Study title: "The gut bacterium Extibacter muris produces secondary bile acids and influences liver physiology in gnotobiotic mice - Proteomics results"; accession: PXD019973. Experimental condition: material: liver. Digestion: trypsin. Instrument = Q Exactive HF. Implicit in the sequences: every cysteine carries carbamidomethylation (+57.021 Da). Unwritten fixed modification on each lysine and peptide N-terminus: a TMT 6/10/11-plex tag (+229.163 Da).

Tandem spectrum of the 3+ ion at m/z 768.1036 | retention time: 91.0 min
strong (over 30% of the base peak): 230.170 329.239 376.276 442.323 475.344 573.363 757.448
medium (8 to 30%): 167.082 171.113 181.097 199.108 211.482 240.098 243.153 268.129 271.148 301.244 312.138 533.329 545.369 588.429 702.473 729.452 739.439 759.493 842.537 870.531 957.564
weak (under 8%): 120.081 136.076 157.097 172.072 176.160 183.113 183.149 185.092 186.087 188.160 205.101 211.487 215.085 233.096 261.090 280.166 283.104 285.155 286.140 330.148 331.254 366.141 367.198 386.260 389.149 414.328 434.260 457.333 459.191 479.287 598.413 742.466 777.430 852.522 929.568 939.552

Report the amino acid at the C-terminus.
Lysine, symbol K.

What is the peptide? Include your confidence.
#1 VLMPSLSPTMEQGNIVK (99%)

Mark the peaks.
376.276 = y1; 475.344 = y2; 588.429 = y3; 702.473 = y4; 759.493 = y5; 329.239 = b1; 442.323 = b2; 573.363 = b3; 757.448 = b5; 870.531 = b6; 957.564 = b7; 457.333 = y2-H2O; 742.466 = y5-NH3; 739.439 = b5-H2O; 852.522 = b6-H2O; 939.552 = b7-H2O; 301.244 = a1; 414.328 = a2; 545.369 = a3; 729.452 = a5; 842.537 = a6; 929.568 = a7; 157.097 = int(PS-CO); 167.082 = int(PS-H2O); 171.113 = int(PT-CO); 172.072 = int(GN); 181.097 = int(PT-H2O); 185.092 = int(PS); 186.087 = int(QG); 199.108 = int(PT); 205.101 = int(TM-CO); 215.085 = int(TM-H2O); 233.096 = int(TM); 261.090 = int(ME); 268.129 = int(SPT-H2O); 285.155 = int(GNI); 286.140 = int(SPT); 312.138 = int(PTM-H2O); 330.148 = int(PTM); 389.149 = int(MEQ); 459.191 = int(PTME); 230.170 = intact tag

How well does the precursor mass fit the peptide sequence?
The calculated value is m/z 768.1020, and the resulting error is +2.1 ppm.

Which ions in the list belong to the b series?
b1, b2, b3, b5, b6 and b7.